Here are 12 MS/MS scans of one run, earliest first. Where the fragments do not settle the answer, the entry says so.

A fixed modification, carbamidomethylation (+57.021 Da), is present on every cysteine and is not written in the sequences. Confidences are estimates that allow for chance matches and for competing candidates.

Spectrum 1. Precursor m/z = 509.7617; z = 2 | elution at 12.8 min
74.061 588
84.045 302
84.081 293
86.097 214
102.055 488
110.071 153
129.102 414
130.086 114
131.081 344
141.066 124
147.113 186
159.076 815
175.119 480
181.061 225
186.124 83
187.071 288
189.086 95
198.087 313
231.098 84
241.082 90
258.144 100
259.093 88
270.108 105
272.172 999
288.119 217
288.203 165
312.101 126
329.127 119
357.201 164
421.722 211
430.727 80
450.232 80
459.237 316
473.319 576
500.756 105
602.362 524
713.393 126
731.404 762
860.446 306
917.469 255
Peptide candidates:
1. TGETQNLQK (confidence 99%)
Modified residues: none
Calculated mass: 1017.5091 Da
Precursor error: -0.2 ppm
Neutral mass: 1017.509 Da
Identified fragments: y_1 147.113; y_6 731.404; y_7 860.446; y_7++ 430.727; y_8 917.469; y_8++ 459.237; b_2 159.076; b_3 288.119; y_1-H2O 129.102; y_1-NH3 130.086; y_2-NH3 258.144; y_6-H2O 713.393; y_6-H2O++ 357.201; y_7-H2O++ 421.722; y_8-H2O++ 450.232; b_2-H2O 141.066; b_3-H2O 270.108; a_1 74.061; a_2 131.081; p-H2O++ 500.756; int. GE 187.071; int. ET 231.098; Imm-E-H2O 84.045; Imm-K-NH3 84.081; Imm-L/I 86.097; Imm-E 102.055

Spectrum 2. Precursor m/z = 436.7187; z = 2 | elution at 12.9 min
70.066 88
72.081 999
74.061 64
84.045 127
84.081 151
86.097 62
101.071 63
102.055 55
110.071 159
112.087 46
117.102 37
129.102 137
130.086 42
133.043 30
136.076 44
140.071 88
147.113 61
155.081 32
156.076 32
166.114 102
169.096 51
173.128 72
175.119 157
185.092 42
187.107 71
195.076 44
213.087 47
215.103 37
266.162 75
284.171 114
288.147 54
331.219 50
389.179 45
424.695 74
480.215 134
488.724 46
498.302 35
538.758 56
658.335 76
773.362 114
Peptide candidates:
1. VDCTLHK (confidence 99%)
Modified residues: only the fixed ones
Calculated mass: 871.4222 Da
Precursor error: +0.8 ppm
Neutral mass: 871.423 Da
Identified fragments: y_1 147.113; y_2 284.171; y_4 498.302; y_5 658.335; y_6 773.362; b_2 215.103; y_1-H2O 129.102; y_1-NH3 130.086; y_2-H2O 266.162; a_2 187.107; Imm-V 72.081; Imm-T 74.061; Imm-K-NH3 84.081; Imm-L/I 86.097; Imm-H 110.071; Imm-C(cam) 133.043

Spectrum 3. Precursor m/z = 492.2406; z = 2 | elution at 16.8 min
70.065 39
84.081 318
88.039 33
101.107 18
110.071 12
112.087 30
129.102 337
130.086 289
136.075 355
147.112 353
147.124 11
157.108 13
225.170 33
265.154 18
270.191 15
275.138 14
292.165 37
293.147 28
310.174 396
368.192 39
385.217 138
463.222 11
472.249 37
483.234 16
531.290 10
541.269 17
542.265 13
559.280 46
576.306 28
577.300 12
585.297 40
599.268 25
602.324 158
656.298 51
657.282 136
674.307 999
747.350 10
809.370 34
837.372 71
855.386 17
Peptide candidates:
1. RLDSSDYK (confidence 99%)
Modified residues: none
Calculated mass: 982.4720 Da
Precursor error: -5.4 ppm
Neutral mass: 982.467 Da
Identified fragments: y_1 147.112; y_2 310.174; y_5 599.268; b_2 270.191; b_3 385.217; b_4 472.249; b_5 559.280; b_6 674.307; b_7 837.372; y_1-H2O 129.102; y_1-NH3 130.086; y_2-H2O 292.165; y_2-NH3 293.147; y_7-H2O 809.370; b_3-NH3 368.192; b_5-H2O 541.269; b_6-H2O 656.298; b_6-NH3 657.282; a_5 531.290; p-H2O++ 483.234; Imm-K-NH3 84.081; Imm-D 88.039; Imm-K 101.107; Imm-R-NH3 112.087; Imm-Y 136.075

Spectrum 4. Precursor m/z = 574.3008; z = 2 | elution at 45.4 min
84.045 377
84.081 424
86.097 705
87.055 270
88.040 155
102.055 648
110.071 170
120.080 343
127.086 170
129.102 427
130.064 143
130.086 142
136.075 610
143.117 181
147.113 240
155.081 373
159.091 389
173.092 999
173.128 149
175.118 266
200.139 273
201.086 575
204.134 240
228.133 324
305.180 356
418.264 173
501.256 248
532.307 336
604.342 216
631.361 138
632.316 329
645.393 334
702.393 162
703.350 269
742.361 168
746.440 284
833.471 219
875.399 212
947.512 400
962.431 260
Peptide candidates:
1. AENSTLNLTGK (confidence 99%)
Modified residues: none
Calculated mass: 1146.5881 Da
Precursor error: -0.9 ppm
Neutral mass: 1146.587 Da
Identified fragments: y_1 147.113; y_2 204.134; y_3 305.180; y_4 418.264; y_5 532.307; y_6 645.393; y_7 746.440; y_8 833.471; y_9 947.512; b_2 201.086; y_1-H2O 129.102; y_1-NH3 130.086; a_2 173.092; Imm-E-H2O 84.045; Imm-K-NH3 84.081; Imm-L/I 86.097; Imm-N 87.055; Imm-E 102.055

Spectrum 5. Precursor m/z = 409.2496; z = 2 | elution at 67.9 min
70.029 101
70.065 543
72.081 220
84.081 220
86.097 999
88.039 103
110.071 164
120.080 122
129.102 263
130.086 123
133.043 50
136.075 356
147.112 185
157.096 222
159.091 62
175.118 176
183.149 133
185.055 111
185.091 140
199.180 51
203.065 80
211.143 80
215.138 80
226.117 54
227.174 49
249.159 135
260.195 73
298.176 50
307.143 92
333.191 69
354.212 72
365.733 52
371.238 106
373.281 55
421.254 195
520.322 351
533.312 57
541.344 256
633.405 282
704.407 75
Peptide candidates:
1. SPLVFVR (confidence 99%)
Modified residues: none
Calculated mass: 816.4858 Da
Precursor error: -1.4 ppm
Neutral mass: 816.485 Da
Identified fragments: y_1 175.118; y_3 421.254; y_4 520.322; y_5 633.405; y_6++ 365.733; b_2 185.091; b_3 298.176; a_2 157.096; int. PL-CO 183.149; int. PL 211.143; Imm-P 70.065; Imm-V 72.081; Imm-L/I 86.097; Imm-F 120.080

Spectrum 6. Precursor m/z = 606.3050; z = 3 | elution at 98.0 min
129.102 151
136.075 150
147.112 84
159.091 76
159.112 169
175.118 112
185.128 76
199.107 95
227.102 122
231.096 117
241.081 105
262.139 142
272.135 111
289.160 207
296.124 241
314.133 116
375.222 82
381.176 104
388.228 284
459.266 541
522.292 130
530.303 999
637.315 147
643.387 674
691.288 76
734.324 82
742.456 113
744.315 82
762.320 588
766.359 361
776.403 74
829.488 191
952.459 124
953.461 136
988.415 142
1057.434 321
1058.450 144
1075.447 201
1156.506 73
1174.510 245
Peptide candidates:
1. KWDTCAPESVLAAVGGR (confidence 99%)
Modified residues: only the fixed ones
Calculated mass: 1815.8938 Da
Precursor error: -0.3 ppm
Neutral mass: 1815.893 Da
Identified fragments: y_1 175.118; y_3 289.160; y_4 388.228; y_5 459.266; y_6 530.303; y_7 643.387; y_8 742.456; y_9 829.488; b_5 691.288; b_6 762.320; b_8 988.415; b_9 1075.447; b_10 1174.510; y_3-NH3 272.135; b_6-H2O 744.315; b_9-H2O 1057.434; b_10-H2O 1156.506; a_6 734.324; int. LA 185.128; int. PE-CO 199.107; int. PE 227.102; int. PES-H2O 296.124; int. PES 314.133; Imm-W 159.091

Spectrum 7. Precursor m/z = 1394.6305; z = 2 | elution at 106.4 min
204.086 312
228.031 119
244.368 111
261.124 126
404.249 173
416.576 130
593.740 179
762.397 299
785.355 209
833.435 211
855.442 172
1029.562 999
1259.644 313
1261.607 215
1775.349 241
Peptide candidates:
1. M[Oxidation]LEEPLM[Oxidation]CAYCVTEPVAGSDVSGIK (confidence 90%)
Modified residues: oxidation on M1 and oxidation on M7
Calculated mass: 2787.2475 Da
Precursor error: -0.4 ppm
Neutral mass: 2787.246 Da
Identified fragments: y_4 404.249; y_8 762.397; y_9 833.435; y_11 1029.562; y_13 1259.644; b_2 261.124

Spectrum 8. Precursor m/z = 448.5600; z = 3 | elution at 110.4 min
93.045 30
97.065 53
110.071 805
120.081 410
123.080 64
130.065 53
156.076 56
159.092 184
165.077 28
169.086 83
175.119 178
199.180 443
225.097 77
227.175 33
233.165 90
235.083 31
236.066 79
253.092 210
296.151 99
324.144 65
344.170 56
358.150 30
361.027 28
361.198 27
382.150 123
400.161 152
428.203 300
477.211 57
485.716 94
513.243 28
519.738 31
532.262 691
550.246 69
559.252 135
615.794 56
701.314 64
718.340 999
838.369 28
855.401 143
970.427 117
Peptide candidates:
1. LLFDHWGNWR (confidence 99%)
Modified residues: none
Calculated mass: 1342.6571 Da
Precursor error: +0.8 ppm
Neutral mass: 1342.658 Da
Identified fragments: y_1 175.119; y_2 361.198; y_4 532.262; y_5 718.340; y_6 855.401; y_6++ 428.203; y_7 970.427; y_7++ 485.716; y_8++ 559.252; y_9++ 615.794; b_2 227.175; y_2-NH3 344.170; y_5-NH3 701.314; y_6-NH3 838.369; y_8-H2O++ 550.246; a_2 199.180; int. DH-CO 225.097; int. DH 253.092; int. HW-CO 296.151; int. HW 324.144; int. WGN 358.150; int. FDH 400.161; int. LFDH 513.243; Imm-H 110.071; Imm-F 120.081; Imm-W 159.092

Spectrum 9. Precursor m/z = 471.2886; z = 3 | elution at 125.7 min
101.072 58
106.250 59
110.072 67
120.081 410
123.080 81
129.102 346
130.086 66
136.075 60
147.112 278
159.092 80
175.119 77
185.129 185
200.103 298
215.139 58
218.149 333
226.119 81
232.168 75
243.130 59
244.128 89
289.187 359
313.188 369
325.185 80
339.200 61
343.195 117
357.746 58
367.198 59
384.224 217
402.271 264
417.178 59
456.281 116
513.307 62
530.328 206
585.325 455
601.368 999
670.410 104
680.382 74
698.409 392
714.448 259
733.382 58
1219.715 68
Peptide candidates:
1. DKVLEILAQIAAK (confidence 99%)
Modified residues: none
Calculated mass: 1410.8446 Da
Precursor error: -0.5 ppm
Neutral mass: 1410.844 Da
Identified fragments: y_1 147.112; y_2 218.149; y_3 289.187; y_4 402.271; y_5 530.328; y_6 601.368; y_7 714.448; b_2 244.128; b_3 343.195; b_4 456.281; b_5 585.325; b_6 698.409; y_1-H2O 129.102; y_1-NH3 130.086; y_5-NH3 513.307; b_2-H2O 226.119; b_3-H2O 325.185; a_6 670.410; int. LA 185.129; int. AQ 200.103; int. LAQ 313.188; int. AQIA 384.224; Imm-Q 101.072

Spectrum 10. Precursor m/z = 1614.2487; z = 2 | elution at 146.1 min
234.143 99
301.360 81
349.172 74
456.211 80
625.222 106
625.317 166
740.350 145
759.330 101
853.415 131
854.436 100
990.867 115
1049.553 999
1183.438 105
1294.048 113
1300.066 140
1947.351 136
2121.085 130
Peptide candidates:
1. LTTVDTPGFGDAVDNSNCWQPVIDYIDSK (confidence 60%)
2. other (confidence 40%)
Neutral mass: 3226.483 Da
Identified fragments: y_2 234.143; y_3 349.172; y_5 625.317; y_6 740.350; y_7 853.415; y_9 1049.553

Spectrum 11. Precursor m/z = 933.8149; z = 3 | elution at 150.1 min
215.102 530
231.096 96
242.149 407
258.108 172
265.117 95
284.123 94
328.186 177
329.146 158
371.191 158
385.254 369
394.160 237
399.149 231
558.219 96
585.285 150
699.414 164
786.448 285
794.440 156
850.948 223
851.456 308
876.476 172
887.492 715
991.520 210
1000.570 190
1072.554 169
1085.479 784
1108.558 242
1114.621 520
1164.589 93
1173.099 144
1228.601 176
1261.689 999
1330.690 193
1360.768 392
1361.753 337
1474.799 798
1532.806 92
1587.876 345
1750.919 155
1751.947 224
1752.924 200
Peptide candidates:
1. DVLQEAYTEYLNVFNITSGKEPIR (confidence 99%)
Modified residues: none
Calculated mass: 2798.4127 Da
Precursor error: +3.6 ppm
Neutral mass: 2798.423 Da
Identified fragments: y_3 385.254; y_6 699.414; y_7 786.448; y_8 887.492; y_9 1000.570; y_10 1114.621; y_11 1261.689; y_12 1360.768; y_13 1474.799; y_14 1587.876; y_14++ 794.440; y_18++ 1072.554; b_2 215.102; b_3 328.186; b_5 585.285; int. TE 231.096; int. LQ 242.149; int. QE 258.108; int. YT 265.117; int. QEA 329.146; int. LQE 371.191; int. YTE 394.160

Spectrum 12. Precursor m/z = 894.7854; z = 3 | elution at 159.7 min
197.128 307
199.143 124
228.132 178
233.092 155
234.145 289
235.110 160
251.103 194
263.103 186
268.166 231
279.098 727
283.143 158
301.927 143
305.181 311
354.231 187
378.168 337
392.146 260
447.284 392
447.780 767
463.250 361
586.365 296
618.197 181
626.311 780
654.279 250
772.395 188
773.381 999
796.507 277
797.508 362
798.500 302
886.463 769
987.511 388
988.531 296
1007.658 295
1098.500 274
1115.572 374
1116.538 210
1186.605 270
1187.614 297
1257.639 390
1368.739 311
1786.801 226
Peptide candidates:
1. YDVFEDFLSPVIAAQTLFYSAASK (confidence 99%)
Modified residues: none
Calculated mass: 2681.3265 Da
Precursor error: +2.9 ppm
Neutral mass: 2681.334 Da
Identified fragments: y_2 234.145; y_3 305.181; y_5 463.250; y_6 626.311; y_7 773.381; y_8 886.463; y_9 987.511; y_10 1115.572; y_11 1186.605; y_12 1257.639; b_2 279.098; b_3 378.168; b_5 654.279; a_2 251.103; int. PV 197.128; int. DF 263.103; int. FED 392.146; y_11 isotope 1187.614

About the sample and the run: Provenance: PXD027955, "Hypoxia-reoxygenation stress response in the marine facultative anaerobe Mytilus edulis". The origin of the sample is Mytilus edulis. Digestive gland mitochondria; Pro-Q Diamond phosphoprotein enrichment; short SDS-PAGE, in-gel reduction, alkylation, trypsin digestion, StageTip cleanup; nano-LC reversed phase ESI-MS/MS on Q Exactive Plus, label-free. Experimental condition: material: digestive gland mitochondria; extract: phosphoprotein enrichment; treatment: hypoxia-reoxygenation (10 min anoxia, 15 min reoxygenation). The protein sample was treated with trypsin for digestion.